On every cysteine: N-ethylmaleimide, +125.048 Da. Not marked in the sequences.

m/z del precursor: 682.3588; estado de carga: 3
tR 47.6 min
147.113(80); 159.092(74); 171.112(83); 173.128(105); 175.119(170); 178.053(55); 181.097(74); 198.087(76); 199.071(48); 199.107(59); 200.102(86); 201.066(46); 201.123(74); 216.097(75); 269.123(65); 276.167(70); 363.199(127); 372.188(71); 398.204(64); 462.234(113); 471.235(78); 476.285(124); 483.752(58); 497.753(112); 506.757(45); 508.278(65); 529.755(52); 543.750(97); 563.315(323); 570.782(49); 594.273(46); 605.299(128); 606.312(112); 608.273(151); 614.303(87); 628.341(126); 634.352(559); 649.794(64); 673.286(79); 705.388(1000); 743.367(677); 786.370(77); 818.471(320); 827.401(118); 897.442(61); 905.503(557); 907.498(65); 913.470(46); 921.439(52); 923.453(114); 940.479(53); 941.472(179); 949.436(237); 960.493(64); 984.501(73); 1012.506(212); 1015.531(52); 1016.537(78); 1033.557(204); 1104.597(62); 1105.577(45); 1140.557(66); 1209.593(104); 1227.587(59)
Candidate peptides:
1) LRETQDPTAQSLAASLSTR: 0.99
Monoisotopic mass: 2044.0549 Da
Mass error: -0.2 ppm
Intensity explained: 77%
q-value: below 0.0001
Measured neutral mass: 2044.055 Da
Residues whose order the peaks leave open: L1-Q5, P7-T8
Labelled peaks: {"internal PT-CO": 171.112, "internal SL-CO": 173.128, "y1": 175.119, "internal PT-H2O": 181.097, "internal QS-H2O": 198.087, "internal PT": 199.107, "internal AQ": 200.102, "internal SL": 201.123, "internal QS": 216.097, "y2": 276.167, "y3": 363.199, "b6^2+": 372.188, "internal PTAQ": 398.204, "b8-H2O^2+": 462.234, "b8^2+": 471.235, "y4": 476.285, "b9-H2O^2+": 497.753, "b9^2+": 506.757, "y10-H2O^2+": 508.278, "y5": 563.315, "b10^2+": 570.782, "b11-H2O^2+": 605.299, "b11^2+": 614.303, "b5": 628.341, "y6": 634.352, "y7": 705.388, "b6": 743.367, "y8": 818.471, "y9": 905.503, "a8": 913.470, "b8-H2O": 923.453, "b8": 941.472, "b9": 1012.506, "y10-NH3": 1016.537, "y10": 1033.557, "y11": 1104.597, "b10": 1140.557, "b11-H2O": 1209.593, "b11": 1227.587}

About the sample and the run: Sampled organism(s): Rattus norvegicus. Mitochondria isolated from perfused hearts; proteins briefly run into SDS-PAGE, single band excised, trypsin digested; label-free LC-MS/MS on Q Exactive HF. Experimental condition: material: cardiac mitochondria; treatment: ex vivo ischemia-reperfusion; medium: hyperglycemic Krebs-Henseleit buffer. The sample was digested using trypsin. The data come from Q Exactive HF.